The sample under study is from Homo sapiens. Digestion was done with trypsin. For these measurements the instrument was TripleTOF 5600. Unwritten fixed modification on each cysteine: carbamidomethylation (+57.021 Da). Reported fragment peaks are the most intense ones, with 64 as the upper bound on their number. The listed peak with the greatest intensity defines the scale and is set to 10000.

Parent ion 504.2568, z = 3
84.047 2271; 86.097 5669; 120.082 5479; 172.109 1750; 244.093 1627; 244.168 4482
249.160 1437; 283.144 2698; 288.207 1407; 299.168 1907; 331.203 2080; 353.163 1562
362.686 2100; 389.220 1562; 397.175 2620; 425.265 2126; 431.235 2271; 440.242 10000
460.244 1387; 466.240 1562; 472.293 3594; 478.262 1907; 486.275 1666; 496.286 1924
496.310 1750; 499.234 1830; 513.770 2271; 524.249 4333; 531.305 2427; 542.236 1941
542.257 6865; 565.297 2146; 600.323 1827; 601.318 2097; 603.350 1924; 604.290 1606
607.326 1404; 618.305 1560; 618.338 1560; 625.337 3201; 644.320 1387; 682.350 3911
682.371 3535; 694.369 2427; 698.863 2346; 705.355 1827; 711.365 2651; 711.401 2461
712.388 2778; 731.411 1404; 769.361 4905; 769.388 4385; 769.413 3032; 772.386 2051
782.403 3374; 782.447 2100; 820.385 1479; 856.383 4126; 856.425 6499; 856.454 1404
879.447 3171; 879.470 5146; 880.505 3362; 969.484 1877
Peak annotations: immonium L/I 86.097; immonium F 120.082; a2 172.109; y2 244.168; b3 299.168; y3 331.203; b4-NH3 397.175; y4 478.262; b5-H2O 524.249; b5 542.257; y5-H2O 607.326; y5 625.337; y6 682.350; y7 769.388; y8 856.425
Ranked matches:
- QAVDQISSGFFSPK | 0.90
PTMs: none
Elemental formula: C68H103N17O22
Share of listed intensity explained: 32%